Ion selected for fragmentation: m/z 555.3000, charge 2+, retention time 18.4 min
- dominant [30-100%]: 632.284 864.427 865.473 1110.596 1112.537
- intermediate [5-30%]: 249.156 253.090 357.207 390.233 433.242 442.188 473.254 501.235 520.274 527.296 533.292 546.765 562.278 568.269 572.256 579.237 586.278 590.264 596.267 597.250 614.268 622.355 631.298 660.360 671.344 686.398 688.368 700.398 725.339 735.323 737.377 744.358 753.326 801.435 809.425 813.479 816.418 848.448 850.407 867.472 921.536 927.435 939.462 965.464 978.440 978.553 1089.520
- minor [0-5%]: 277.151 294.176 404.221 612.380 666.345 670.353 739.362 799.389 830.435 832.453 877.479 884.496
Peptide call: MIKDSIQKF (99%)
Formula: C50H84N12O14S | Theoretical neutral mass: 1108.5951 Da | Intensity explained: 20% | Backbone bonds with an ion: 6 of 8 | Species: Homo sapiens | Observed mass: 1108.585 Da | Stretches of unproven order: S5-I6, K8-F9
Labelled peaks:
y2-NH3	277.151
y2	294.176
y3-H2O	404.221
y7^2	433.242
y5	622.355
b6-H2O	670.353
b6-NH3	671.344
b6	688.368
y6	737.377
b7-NH3	799.389
b7	816.418
y7-NH3	848.448
y7	865.473
y8	978.553

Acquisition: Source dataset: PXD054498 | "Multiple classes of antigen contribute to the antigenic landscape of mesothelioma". Material from Homo sapiens was analysed. The study maps the HLA class I immunopeptidome of mesothelioma to find candidate vaccine antigens such as cancer-testis antigens, endogenous retrovirus peptides and modified peptides. This deposit holds four pleural effusion cell samples, one per patient with epithelioid mesothelioma, each analysed once; there is no control group. Sample conditions: material: pleural effusion cells; clinical group: epithelioid malignant pleural mesothelioma; extract: HLA class I peptides (W6/32 immunoprecipitation). Digestion enzyme: none used. Tandem mass spectra were obtained on Bruker Daltonics timsTOF series.